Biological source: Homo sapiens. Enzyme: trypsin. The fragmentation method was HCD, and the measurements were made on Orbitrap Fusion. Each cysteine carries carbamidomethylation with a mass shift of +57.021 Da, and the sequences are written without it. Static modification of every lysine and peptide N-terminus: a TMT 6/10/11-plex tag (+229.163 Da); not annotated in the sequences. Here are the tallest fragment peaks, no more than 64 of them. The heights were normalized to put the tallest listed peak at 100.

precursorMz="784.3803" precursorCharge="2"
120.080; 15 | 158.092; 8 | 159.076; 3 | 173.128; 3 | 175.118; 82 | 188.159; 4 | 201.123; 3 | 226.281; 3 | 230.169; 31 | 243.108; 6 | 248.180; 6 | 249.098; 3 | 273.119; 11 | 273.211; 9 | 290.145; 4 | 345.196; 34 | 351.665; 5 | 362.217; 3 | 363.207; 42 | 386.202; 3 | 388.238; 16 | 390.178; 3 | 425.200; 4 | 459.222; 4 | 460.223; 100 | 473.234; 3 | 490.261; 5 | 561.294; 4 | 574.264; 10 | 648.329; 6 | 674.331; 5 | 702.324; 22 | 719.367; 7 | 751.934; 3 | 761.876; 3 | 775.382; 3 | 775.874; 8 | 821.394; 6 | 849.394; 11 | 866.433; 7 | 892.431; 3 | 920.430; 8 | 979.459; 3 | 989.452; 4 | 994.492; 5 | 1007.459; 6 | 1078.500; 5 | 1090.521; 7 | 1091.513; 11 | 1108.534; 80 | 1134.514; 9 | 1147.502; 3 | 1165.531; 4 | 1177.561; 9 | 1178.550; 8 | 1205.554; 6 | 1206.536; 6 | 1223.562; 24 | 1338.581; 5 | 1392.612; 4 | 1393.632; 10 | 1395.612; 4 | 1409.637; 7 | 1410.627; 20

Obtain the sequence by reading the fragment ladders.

Precursor record: m/z 784.3803 | charge 2+ | neutral mass 1566.746 Da.

The y ions, taken from the C-terminus, build up from water plus a proton (19.018):
y1 175.118: +156.100 = R
y2 290.145: +115.027 = D
y4 490.261: +200.116 = tentatively L/I + S, or T + V, order unknown
y5 561.294: +71.033 = A
y6 648.329: +87.035 = S
y7 719.367: +71.038 = A
y8 866.433: +147.066 = F
y9 994.492: +128.059 = Q
y10 1108.534: +114.042 = N
y11 1223.562: +115.028 = a mass that would fit D
Mass difference, last y ion to MH+: 344.19 = D with the terminal +229.16

The b series is read from the N-terminus and starts from a proton (1.007):
b1 345.196: +344.189 = D with the terminal +229.16
b2 460.223: +115.027 = a mass that would fit D
b3 574.264: +114.041 = N
b4 702.324: +128.060 = Q
b5 849.394: +147.070 = F
b6 920.430: +71.036 = A
b7 1007.459: +87.029 = S
b8 1078.500: +71.041 = A
b9 1165.531: +87.031 = S
b11 1393.632: +228.101 = tentatively D + L/I, or E + V, or M + P, or N + N, order unknown
Remaining mass between the last b ion and MH+ - H2O: 156.11 = R

b 1165.531 plus y 290.145 differs from the neutral mass plus two protons by 113.08 = L/I

These steps get as far as D[115.027]NQFASASLDR, leaving the gaps open. Any L could be I.

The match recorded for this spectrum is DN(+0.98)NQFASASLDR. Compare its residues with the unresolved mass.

115.027 = N(+0.98) (calculated 115.027)
The whole peptide comes to 1566.748 Da, against 1566.746 measured.

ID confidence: almost certain
Fragment matches: 460.223 is b(2), 175.118 is y(1), 1108.534 is y(10), 345.196 is b(1), 230.169 is cleaved tag, 1223.562 is y(11), 702.324 is b(4), 120.080 is immonium F, 273.119 is y(2)-NH3, 849.394 is b(5), 1091.513 is y(10)-NH3, 1393.632 is b(11), 574.264 is b(3), 920.430 is b(6), 158.092 is y(1)-NH3, 719.367 is y(7), 866.433 is y(8), 1090.521 is y(10)-H2O, 1206.536 is y(11)-NH3, 821.394 is a(5), 1007.459 is b(7), 648.329 is y(6), 1205.554 is y(11)-H2O, 243.108 is internal-NQ, 994.492 is y(9), 1078.500 is b(8), 674.331 is a(4), 490.261 is y(4), 1165.531 is b(9), 290.145 is y(2), 989.452 is b(7)-H2O, 561.294 is y(5), 390.178 is internal-NQF, 386.202 is y(3)-NH3, 473.234 is y(4)-NH3, 173.128 is internal-SL-CO, 159.076 is internal-AS, 892.431 is a(6), 979.459 is a(7), 201.123 is internal-SL